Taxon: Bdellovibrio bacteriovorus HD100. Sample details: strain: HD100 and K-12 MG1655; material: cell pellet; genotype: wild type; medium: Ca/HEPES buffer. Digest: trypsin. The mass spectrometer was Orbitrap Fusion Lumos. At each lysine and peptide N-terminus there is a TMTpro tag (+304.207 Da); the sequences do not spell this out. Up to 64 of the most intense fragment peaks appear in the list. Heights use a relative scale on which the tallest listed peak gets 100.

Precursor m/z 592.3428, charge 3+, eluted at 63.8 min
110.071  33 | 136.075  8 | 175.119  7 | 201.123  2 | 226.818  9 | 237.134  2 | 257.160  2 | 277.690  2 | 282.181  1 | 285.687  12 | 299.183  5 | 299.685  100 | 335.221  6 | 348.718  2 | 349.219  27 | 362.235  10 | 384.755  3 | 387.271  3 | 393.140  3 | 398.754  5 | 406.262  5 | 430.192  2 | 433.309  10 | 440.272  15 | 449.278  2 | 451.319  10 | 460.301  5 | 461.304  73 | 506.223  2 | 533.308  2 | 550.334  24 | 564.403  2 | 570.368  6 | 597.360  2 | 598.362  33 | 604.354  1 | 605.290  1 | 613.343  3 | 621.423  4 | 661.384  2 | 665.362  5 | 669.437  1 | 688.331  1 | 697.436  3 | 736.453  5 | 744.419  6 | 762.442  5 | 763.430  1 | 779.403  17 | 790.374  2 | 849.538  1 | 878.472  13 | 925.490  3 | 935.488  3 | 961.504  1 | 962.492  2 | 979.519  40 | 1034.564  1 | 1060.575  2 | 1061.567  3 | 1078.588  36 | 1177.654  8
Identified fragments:
175.119  y1 +R
387.271  y3 +LV
550.334  y4 +Y
665.362  y5 +D
779.403  y6 +N
878.472  y7 +V
979.519  y8 +T
1078.588  y9 +V
1177.654  y10 +V
362.235  b1 +G
461.304  b2 +V
598.362  b3 +H
299.685  b3²⁺
697.436  b4 +V
349.219  b4²⁺
398.754  b5²⁺ +V
449.278  b6²⁺ +T
613.343  b9²⁺ +VND
257.160  y2-NH3
533.308  y4-NH3
961.504  y8-H2O
962.492  y8-NH3
1060.575  y9-H2O
1061.567  y9-NH3
440.272  b6-H2O²⁺
433.309  a2
570.368  a3
669.437  a4
201.123  internal VT
237.134  internal VH
393.140  internal NDY
430.192  internal TVND
506.223  internal NDYL
110.071  imm. H
136.075  imm. Y
Putative IDs:
1) GVHVVTVNDYLVR (confident)
PTMs: only the fixed ones; Elemental formula: C74[13C]7H132N20[15N]2O22; Calculated monoisotopic mass: 1774.0062 Da; Precursor error: +0.2 ppm; Intensity explained: 83%; Bonds covered: 11 of 12; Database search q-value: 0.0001; From protein: Protein translocase subunit SecA (secA, Q6MR29); Residues: 125-137; Taxon: Bdellovibrio bacteriovorus